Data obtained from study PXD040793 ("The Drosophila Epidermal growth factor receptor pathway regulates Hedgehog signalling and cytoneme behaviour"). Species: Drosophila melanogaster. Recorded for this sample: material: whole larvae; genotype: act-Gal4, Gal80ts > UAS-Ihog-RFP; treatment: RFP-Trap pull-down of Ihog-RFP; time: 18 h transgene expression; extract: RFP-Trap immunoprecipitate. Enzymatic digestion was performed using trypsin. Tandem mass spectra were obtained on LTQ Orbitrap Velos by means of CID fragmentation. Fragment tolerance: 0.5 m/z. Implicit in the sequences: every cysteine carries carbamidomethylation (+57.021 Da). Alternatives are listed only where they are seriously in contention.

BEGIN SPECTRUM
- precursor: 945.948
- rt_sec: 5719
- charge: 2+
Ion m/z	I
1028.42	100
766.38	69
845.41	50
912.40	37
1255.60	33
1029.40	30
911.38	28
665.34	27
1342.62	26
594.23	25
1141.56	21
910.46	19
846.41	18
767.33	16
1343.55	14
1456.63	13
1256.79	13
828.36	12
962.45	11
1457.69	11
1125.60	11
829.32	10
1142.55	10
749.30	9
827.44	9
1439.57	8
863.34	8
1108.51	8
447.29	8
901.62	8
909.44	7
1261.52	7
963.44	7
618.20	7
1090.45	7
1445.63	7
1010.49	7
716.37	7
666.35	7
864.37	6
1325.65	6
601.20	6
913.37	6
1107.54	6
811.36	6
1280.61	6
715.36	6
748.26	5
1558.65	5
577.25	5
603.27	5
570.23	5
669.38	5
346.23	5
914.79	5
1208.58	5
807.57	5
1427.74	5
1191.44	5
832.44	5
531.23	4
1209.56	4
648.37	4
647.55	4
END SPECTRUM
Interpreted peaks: 447.29 is y4; 594.23 is y5; 665.34 is y6; 766.38 is y7; 1028.42 is y9; 1141.56 is y10; 1255.60 is y11; 1342.62 is y12; 1456.63 is y13; 863.34 is b8; 962.45 is b9; 1125.60 is b10; 1558.65 is b14; 577.25 is y5-NH3; 648.37 is y6-NH3; 748.26 is y7-H2O; 749.30 is y7-NH3; 911.38 is y8-H2O; 912.40 is y8-NH3; 1010.49 is y9-H2O; 1325.65 is y12-NH3; 1439.57 is y13-NH3; 346.23 is b3-H2O; 531.23 is b5-H2O; 618.20 is b6-H2O; 845.41 is b8-H2O; 1107.54 is b10-H2O; 1108.51 is b10-NH3; 1208.58 is b11-H2O; 1280.61 is b12-NH3; 1427.74 is b13-NH3; 666.35 is y6 isotope; 767.33 is y7 isotope; 846.41 is b8-H2O isotope; 913.37 is y8-NH3 isotope; 963.44 is b9 isotope; 1029.40 is y9 isotope; 1142.55 is y10 isotope; 1256.79 is y11 isotope; 1343.55 is y12 isotope; 1457.69 is y13 isotope
Candidate peptides:
- EFSANSNLVYTAFNGEK - 99%
Modifications: none | Chemical formula: C84H123N21O29 | Explained intensity: 81% | Cleavages seen: 11 of 16 | Organism: Drosophila melanogaster | Measured neutral mass: 1889.881 Da